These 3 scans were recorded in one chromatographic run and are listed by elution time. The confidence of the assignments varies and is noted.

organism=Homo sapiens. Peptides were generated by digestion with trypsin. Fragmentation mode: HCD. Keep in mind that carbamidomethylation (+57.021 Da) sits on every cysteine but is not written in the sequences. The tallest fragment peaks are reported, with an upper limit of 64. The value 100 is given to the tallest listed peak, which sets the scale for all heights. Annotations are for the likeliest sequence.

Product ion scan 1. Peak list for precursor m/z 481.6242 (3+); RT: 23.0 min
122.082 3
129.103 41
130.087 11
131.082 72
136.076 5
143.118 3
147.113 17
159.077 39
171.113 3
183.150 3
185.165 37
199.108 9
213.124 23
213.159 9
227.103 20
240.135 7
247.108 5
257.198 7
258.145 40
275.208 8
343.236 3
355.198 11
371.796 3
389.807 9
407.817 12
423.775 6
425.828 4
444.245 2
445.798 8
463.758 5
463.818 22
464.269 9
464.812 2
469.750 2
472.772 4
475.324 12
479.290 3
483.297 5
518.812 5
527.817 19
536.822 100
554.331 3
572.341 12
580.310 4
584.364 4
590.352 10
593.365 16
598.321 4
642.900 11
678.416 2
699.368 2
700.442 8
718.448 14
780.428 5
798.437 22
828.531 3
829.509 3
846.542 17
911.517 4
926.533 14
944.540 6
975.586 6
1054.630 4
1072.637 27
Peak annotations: {"147.113": "y1", "275.208": "y2", "475.324": "y4", "590.352": "y5", "718.448": "y6", "846.542": "y7", "423.775": "y7++", "975.586": "y8", "1072.637": "y9", "536.822": "y9++", "593.365": "y10++", "642.900": "y11++", "678.416": "y12++", "159.077": "b2", "258.145": "b3", "129.103": "y1-H2O", "130.087": "y1-NH3", "257.198": "y2-H2O", "572.341": "y5-H2O", "700.442": "y6-H2O", "828.531": "y7-H2O", "829.509": "y7-NH3", "479.290": "y8-H2O++", "1054.630": "y9-H2O", "527.817": "y9-H2O++", "584.364": "y10-H2O++", "240.135": "b3-H2O", "131.082": "a2", "143.118": "int(AV-CO)", "171.113": "int(AV)", "185.165": "int(VI-CO)", "199.108": "int(PE-CO)", "213.159": "int(VI)", "227.103": "int(PE)", "355.198": "int(PEK)", "444.245": "int(KDTV)", "483.297": "int(PEKK)", "598.321": "int(PEKKD)", "699.368": "int(PEKKDT)"}
Assignment: SAVIPEKKDTVKK, probability 99%

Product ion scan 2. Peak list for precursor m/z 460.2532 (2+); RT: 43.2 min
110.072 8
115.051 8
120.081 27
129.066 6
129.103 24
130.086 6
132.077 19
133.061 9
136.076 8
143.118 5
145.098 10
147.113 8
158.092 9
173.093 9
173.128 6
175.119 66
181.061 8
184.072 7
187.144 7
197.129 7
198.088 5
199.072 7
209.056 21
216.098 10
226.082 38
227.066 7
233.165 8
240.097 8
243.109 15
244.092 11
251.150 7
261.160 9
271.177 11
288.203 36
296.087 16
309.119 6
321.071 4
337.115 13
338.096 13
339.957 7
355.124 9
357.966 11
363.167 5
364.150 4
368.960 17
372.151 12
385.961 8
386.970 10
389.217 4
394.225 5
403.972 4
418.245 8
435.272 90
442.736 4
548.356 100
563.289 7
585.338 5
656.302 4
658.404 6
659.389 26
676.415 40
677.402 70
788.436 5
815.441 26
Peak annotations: {"175.119": "y1", "288.203": "y2", "435.272": "y3", "548.356": "y4", "676.415": "y5", "244.092": "b2", "372.151": "b3", "158.092": "y1-NH3", "271.177": "y2-NH3", "418.245": "y3-NH3", "659.389": "y5-NH3", "394.225": "y6-NH3++", "226.082": "b2-H2O", "227.066": "b2-NH3", "355.124": "b3-NH3", "216.098": "a2", "233.165": "int(IF-CO)", "261.160": "int(IF)", "389.217": "int(QIF)", "120.081": "imm(F)"}
Assignment: N[Deamidated]QQIFLR, probability 55% / NQ[Deamidated]QIFLR, probability 20% / NQQ[Deamidated]IFLR, probability 20%
Localization is not certain.

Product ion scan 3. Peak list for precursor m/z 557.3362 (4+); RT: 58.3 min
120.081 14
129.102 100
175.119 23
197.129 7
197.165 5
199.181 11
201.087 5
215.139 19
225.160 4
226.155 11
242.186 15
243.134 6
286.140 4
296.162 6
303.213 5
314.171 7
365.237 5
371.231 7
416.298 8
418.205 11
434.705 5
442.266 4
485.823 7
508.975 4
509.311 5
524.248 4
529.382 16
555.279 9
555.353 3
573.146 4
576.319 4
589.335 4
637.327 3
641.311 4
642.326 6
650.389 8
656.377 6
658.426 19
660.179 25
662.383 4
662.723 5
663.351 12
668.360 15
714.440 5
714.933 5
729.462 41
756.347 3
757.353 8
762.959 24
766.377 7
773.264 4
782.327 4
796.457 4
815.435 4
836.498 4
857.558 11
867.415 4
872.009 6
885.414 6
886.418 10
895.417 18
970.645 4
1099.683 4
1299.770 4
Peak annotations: {"175.119": "y1", "303.213": "y2", "416.298": "y3", "529.382": "y4", "658.426": "y5", "729.462": "y6", "365.237": "y6++", "857.558": "y7", "970.645": "y8", "485.823": "y8++", "1099.683": "y9", "1299.770": "y11", "650.389": "y11++", "714.440": "y12++", "762.959": "y13++", "508.975": "y13+++", "836.498": "y14++", "872.009": "y15++", "662.383": "y17+++", "242.186": "b2", "371.231": "b3", "555.353": "b5", "225.160": "b2-NH3", "296.162": "int(EIA-H2O)", "314.171": "int(EIA)", "442.266": "int(KEIA)", "555.279": "int(PKAEE)", "668.360": "int(PKAEEL)", "120.081": "imm(F)", "509.311": "y13+++ iso1", "662.723": "y17+++ iso1"}
Assignment: LKEIAFPKAEELKAELLKR, probability 99%